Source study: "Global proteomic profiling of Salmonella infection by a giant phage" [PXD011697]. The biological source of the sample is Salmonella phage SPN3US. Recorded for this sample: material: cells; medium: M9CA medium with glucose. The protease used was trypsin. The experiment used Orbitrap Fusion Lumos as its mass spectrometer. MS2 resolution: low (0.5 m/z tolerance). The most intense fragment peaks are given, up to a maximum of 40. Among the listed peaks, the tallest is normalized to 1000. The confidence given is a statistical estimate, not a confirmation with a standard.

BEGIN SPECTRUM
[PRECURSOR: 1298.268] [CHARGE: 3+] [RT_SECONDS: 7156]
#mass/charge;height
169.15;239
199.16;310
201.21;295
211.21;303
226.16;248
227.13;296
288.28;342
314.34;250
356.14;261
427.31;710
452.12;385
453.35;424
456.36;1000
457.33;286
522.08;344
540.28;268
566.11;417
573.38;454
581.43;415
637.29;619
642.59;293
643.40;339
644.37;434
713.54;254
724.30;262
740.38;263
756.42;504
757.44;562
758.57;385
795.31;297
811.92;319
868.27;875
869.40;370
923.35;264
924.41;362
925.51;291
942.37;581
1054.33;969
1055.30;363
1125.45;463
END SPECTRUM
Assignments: 227.13 [y4^2], 356.14 [y6^2], 453.35 [y4], 644.37 [b6], 740.38 [b7-H2O], 795.31 [y7-NH3], 923.35 [b17^2], 1054.33 [b19^2]
Ranking:
1) GTFPQLNLAPVNFDALFM[Oxidation]NYLQQQAGEGTEEHQ[Ammonia-loss]DA (confidence 0.35)
2) something else (confidence 0.65)